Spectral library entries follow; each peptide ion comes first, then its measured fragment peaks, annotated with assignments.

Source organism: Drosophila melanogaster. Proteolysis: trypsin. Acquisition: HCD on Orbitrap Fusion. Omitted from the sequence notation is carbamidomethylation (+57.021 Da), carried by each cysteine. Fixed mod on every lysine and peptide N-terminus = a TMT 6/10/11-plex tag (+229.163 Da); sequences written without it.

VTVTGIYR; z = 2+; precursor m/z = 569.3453
110.0712   31.2
112.0867   9.5 [imm R-NH3]
115.0863   7.2
116.0704   10.9
120.0806   20.1
136.0754   63.9 [imm Y]
143.1176   11.0 [internal-GI-CO]
156.0762   4.5
157.1080   4.8 [y1-H2O]
158.0920   27.2 [y1-NH3]
171.1124   4.0 [internal-GI]
173.1280   7.4 [internal-TV-CO]
175.1187   81.1 [y1]
176.1592   4.6
186.1524   6.0
188.1590   9.5
201.1229   10.6 [internal-TV]
206.0919   22.9
224.1026   7.1
227.9632   12.5
230.1695   100.0 [whole tag]
248.1797   7.4
272.1594   9.9 [internal-TGI]
278.1491   5.1
301.2427   25.7 [a1]
306.6988   9.0
321.1551   32.6 [y2-NH3]
329.2379   20.4 [b1]
335.2088   5.6
338.1810   9.3 [y2]
341.1807   5.0
343.2337   4.8
359.1916   8.7 [internal-TVTG]
376.2747   7.4
386.2588   4.6
430.2856   23.3 [b2]
485.3274   4.2
501.3579   6.7 [a3]
508.2872   10.7 [y4]
522.2751   5.3
529.3544   15.6 [b3]
547.3304   10.2
551.2229   8.8
592.3076   5.4 [y5-NH3]
609.3340   7.5 [y5]
630.4001   18.1 [b4]
643.3945   7.5
669.4130   16.9 [b5-H2O]
687.4227   93.7 [b5]
708.4006   10.2 [y6]
765.4211   4.1
772.5098   19.6 [a6]
800.5059   29.2 [b6]
809.4499   47.1 [y7]
871.4033   6.5
908.5178   14.6
935.5291   7.9
938.5353   4.8
939.5345   7.8
962.5322   8.8
979.5537   59.5
980.5549   62.5
982.5635   31.5
983.5627   42.0
Conf.: 0.99

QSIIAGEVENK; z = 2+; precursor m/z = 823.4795
163.9301   4.0
173.1493   9.3
176.1594   12.7
186.1525   4.7
188.1596   7.4
204.2213   4.3
218.0952   5.2
227.9549   10.9
227.9652   13.5
230.1695   100.0 [whole tag]
244.1284   4.4
308.8907   4.1
311.7631   4.3
330.2326   18.3 [a1]
345.7021   4.1
351.5640   4.0
358.2278   29.3 [b1]
376.2743   27.1 [y1]
402.2186   4.2
417.2647   9.0 [a2]
433.2967   6.1
439.1564   4.5
445.2600   47.7 [b2]
458.5469   4.3
489.3594   11.1
490.3173   28.2 [y2]
530.3496   16.2 [a3]
540.3329   6.5 [b3-H2O]
557.3582   4.5
558.3442   43.3 [b3]
561.3538   10.9
619.3612   17.3 [y3]
648.3867   7.0
671.4283   37.6 [b4]
710.2717   4.7
718.4299   14.8 [y4]
742.4656   20.5 [b5]
746.3690   4.8
799.4868   9.4 [b6]
814.4766   8.4 [precursor-H2O 2+]
814.9683   5.8 [precursor-NH3 2+]
834.4485   5.6
847.4730   7.4 [y5]
872.4936   5.3
904.4918   35.5 [y6]
913.6644   4.0
928.5277   29.1 [b7]
931.3901   4.6
975.5276   35.0 [y7]
1027.5963   7.5 [b8]
1088.6144   22.7 [y8]
1128.4622   4.3
1156.6298   7.5 [b9]
1201.6940   9.5 [y9]
1288.7173   13.1 [y10]
1399.7522   4.7
1469.8300   4.5
1470.8057   10.0
1472.8357   6.6
1487.8217   12.6
1488.8252   19.9
1490.8328   9.9
1491.8361   10.6
1688.8193   4.4
Conf.: 0.99